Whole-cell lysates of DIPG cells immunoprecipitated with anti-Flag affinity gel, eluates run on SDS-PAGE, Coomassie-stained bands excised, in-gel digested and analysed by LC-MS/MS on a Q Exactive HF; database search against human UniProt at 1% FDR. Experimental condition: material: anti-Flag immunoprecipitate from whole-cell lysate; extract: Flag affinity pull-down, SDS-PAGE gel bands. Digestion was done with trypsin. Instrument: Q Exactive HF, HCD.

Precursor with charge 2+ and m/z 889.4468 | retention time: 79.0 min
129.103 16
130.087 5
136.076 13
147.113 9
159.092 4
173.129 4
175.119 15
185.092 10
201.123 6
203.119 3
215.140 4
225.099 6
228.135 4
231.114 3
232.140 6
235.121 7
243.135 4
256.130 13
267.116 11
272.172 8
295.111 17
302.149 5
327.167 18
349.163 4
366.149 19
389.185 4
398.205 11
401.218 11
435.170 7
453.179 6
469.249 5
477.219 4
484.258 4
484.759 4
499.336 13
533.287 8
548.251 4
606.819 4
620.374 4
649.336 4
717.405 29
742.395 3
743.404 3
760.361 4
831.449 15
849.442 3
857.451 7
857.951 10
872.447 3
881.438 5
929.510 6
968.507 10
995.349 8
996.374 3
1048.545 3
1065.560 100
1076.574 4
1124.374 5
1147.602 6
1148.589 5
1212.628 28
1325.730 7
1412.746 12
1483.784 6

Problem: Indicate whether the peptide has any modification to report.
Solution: Yes, modified as follows: oxidation on M1.

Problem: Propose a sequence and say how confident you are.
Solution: M[Oxidation]FASLFPHNPQFIGR
Estimated probability: 0.99

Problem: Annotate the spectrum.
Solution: internal SL-CO at 173.129; y1+ at 175.119; internal SL at 201.123; b2-CH4SO+ at 231.114; y2+ at 232.140; internal PH at 235.121; a2+ at 267.116; b2+ at 295.111; b3-CH4SO+ at 302.149; internal PHN at 349.163; b3+ at 366.149; b4-CH4SO+ at 389.185; b4-H2O+ at 435.170; b4+ at 453.179; internal HNPQ at 477.219; y8++ at 484.759; y9++ at 533.287; b5-H2O+ at 548.251; y10++ at 606.819; b6-CH4SO+ at 649.336; y6+ at 717.405; y13++ at 742.395; y7+ at 831.449; parent-CH4SO++ at 857.451; parent-CH4SO++ isotope at 857.951; y8+ at 968.507; y9+ at 1065.560; y10+ at 1212.628; y12+ at 1412.746; y13+ at 1483.784

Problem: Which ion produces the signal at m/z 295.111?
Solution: m/z: 295.111 | Ion: b2+ | Description: the first 2 residues (MF), charge 1+

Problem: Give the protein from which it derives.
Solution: Ribosome production factor 1 (RPF1, Q9H9Y2), residues 262 to 276.

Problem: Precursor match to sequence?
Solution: Calculated m/z 889.4458 implies an error of +1.2 ppm.

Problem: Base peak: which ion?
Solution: The signal at m/z 1065.560 corresponds to y9+, namely the last 9 residues (PHNPQFIGR), charge 1+.